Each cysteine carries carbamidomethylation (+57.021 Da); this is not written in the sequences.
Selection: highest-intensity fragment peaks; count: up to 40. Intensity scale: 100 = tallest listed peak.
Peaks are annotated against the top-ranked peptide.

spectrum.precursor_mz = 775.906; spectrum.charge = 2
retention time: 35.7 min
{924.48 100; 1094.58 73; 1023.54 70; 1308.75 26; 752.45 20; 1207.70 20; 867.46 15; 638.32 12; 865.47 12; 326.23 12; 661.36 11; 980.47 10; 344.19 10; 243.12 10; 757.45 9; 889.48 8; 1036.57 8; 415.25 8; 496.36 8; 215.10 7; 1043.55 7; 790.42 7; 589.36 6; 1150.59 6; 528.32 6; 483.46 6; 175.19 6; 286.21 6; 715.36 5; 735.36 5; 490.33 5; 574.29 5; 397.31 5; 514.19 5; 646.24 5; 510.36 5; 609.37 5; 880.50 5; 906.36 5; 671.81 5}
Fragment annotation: {"175.19": "y1 +R", "490.33": "y4 +LSD", "589.36": "y5 +V", "752.45": "y6 +Y", "867.46": "y7 +D", "924.48": "y8 +G", "1023.54": "y9 +V", "1094.58": "y10 +A", "1207.70": "y11 +L", "1308.75": "y12 +T", "243.12": "b2 +LE", "344.19": "b3 +T", "528.32": "b5 +LA", "735.36": "y6-NH3", "906.36": "y8-H2O", "326.23": "b3-H2O", "510.36": "b5-H2O", "609.37": "b6-H2O", "1043.55": "b10-H2O", "215.10": "a2"}
Leading candidate: LETLAVGDYVLSDR
Assignment confidence: confident
Theoretical neutral mass: 1549.7988 Da | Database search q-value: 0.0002 | Measured neutral mass: 1549.797 Da | Order taken from the database: L1-E2, L11-D13

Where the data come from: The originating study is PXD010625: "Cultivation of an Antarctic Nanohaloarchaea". Conditions of this sample: run type: fraction series; organism: Candidatus Nanohaloarchaeum antarcticus with Halorubrum lacusprofundi (enrichment co-culture); material: cells (whole cell protein extract); extract: SDS-PAGE gel slice, in-gel trypsin digest; fraction: gel slice 95-175 kDa. The protease used was trypsin. Which instrument? Orbitrap Fusion Lumos. Low-resolution MS/MS; allow 0.5 m/z on fragment masses.